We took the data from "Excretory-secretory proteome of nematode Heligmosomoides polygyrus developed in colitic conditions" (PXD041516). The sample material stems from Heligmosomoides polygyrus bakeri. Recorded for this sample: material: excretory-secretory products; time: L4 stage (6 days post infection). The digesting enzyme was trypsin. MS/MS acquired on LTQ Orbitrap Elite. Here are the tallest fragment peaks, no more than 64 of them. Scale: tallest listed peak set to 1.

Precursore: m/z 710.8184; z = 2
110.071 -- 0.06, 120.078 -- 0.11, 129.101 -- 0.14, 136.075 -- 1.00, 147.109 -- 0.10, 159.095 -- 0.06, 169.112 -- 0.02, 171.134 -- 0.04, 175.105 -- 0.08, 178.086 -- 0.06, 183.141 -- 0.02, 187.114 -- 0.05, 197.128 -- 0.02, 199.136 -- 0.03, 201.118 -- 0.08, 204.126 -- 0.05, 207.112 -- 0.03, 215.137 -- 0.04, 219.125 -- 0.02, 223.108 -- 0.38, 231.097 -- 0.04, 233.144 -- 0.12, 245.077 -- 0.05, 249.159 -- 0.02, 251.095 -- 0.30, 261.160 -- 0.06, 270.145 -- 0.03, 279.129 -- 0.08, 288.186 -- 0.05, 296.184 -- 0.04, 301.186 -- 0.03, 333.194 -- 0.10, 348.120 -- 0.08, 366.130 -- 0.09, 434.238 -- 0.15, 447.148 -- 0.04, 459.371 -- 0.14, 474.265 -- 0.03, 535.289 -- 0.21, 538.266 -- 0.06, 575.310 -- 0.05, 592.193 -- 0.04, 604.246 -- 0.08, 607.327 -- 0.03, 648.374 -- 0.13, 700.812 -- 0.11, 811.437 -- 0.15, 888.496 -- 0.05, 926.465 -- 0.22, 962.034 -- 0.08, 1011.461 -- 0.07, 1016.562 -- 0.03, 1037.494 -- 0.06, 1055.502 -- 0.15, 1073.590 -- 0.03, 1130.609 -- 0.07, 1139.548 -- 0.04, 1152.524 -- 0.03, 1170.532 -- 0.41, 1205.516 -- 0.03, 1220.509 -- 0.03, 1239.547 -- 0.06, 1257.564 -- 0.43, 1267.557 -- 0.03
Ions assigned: 333.194 [y2 +WK], 434.238 [y3 +T], 535.289 [y4 +T], 648.374 [y5 +L], 811.437 [y6 +Y], 926.465 [y7 +D], 1055.502 [y8 +E], 1170.532 [y9 +D], 1257.564 [y10 +S], 366.130 [b3 +YSD], 129.101 [y1-H2O], 1037.494 [y8-H2O], 1152.524 [y9-H2O], 1239.547 [y10-H2O], 348.120 [b3-H2O], 592.193 [b5-H2O], 223.108 [a2], 245.077 [int DE], 136.075 [imm(Y)]
Rank 1: YSDEDYLTTWK [99%]
Elemental formula: C65H89N13O23 | Calculated mass: 1419.6194 Da | Share of listed intensity explained: 60% | Backbone bonds with an ion: 9 of 10 | Observed mass: 1419.622 Da | Residues whose order the peaks leave open: W10-K11